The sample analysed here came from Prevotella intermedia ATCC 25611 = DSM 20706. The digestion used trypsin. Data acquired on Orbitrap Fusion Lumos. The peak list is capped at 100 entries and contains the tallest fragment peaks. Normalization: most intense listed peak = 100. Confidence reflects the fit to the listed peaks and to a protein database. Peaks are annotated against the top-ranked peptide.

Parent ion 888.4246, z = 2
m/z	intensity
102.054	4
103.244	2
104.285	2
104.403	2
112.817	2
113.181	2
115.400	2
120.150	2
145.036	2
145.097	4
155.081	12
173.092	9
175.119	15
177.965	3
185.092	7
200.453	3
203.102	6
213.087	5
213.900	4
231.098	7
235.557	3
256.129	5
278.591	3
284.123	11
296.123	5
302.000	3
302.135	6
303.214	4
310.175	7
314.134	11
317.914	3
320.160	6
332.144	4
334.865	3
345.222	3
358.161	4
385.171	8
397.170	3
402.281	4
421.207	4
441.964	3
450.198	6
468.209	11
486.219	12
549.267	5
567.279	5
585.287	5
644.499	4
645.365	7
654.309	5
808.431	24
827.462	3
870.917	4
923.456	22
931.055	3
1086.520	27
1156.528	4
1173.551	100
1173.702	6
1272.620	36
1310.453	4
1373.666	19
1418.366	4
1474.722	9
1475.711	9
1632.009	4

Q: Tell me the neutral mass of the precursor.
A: Multiplying (m/z − 1.00728) by 2 gives a neutral mass of 1774.835 Da.

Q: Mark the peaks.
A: 175.119 = y1, 303.214 = y2, 402.281 = y3, 645.365 = y5, 808.431 = y6, 923.456 = y7, 1086.520 = y8, 1173.551 = y9, 1272.620 = y10, 1373.666 = y11, 1474.722 = y12, 173.092 = b2, 302.135 = b3, 1156.528 = y9-NH3, 155.081 = b2-H2O, 284.123 = b3-H2O, 385.171 = b4-H2O, 486.219 = b5-H2O, 585.287 = b6-H2O, 145.097 = a2, 185.092 = internal TT-H2O, 203.102 = internal TT, 213.087 = internal TE-H2O, 231.098 = internal TE, 314.134 = internal TET-H2O, 332.144 = internal TET, 102.054 = imm E

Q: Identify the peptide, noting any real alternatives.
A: ATETTVSYDYNEVKR (very strong)

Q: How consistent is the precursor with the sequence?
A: We calculate m/z 888.4260, so the error is -1.5 ppm.